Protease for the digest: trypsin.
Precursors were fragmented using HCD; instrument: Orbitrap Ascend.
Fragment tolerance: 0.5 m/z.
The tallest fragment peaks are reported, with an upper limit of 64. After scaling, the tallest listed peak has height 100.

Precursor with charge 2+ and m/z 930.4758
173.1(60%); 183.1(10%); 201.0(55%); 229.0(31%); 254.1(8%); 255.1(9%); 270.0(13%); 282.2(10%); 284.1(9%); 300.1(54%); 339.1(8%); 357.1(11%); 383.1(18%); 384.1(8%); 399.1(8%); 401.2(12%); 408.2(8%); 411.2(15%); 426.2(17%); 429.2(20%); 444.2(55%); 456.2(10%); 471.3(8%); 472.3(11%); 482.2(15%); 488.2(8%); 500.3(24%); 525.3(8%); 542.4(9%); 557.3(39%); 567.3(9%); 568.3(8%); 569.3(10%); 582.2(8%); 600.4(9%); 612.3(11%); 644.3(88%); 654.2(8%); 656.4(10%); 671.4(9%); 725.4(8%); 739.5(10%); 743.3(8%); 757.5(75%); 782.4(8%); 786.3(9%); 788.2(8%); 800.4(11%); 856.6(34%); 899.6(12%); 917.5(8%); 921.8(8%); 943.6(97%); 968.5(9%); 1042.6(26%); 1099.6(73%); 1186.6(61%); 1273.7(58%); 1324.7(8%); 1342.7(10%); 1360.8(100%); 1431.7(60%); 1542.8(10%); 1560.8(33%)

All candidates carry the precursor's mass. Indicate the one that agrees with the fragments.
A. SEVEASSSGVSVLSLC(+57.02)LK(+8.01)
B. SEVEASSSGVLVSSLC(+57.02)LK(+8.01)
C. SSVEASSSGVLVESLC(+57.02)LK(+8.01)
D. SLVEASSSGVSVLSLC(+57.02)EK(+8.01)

Final answer: D, SLVEASSSGVSVLSLC(+57.02)EK(+8.01).

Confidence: very strong
Ion assignments: 173.1: a2; 183.1: b2-H2O; 201.0: b2; 282.2: b3-H2O; 284.1: y2; 300.1: b3; 401.2: a4; 411.2: b4-H2O; 426.2: y3-H2O; 429.2: b4; 444.2: y3; 472.3: a5; 482.2: b5-H2O; 500.3: b5; 557.3: y4; 569.3: b6-H2O; 644.3: y5; 656.4: b7-H2O; 739.5: y6-H2O; 743.3: b8-H2O; 757.5: y6; 800.4: b9-H2O; 856.6: y7; 917.5: b10; 921.8: p-H2O^2+; 943.6: y8; 1042.6: y9; 1099.6: y10; 1186.6: y11; 1273.7: y12; 1342.7: y13-H2O; 1360.8: y13; 1431.7: y14; 1542.8: y15-H2O; 1560.8: y15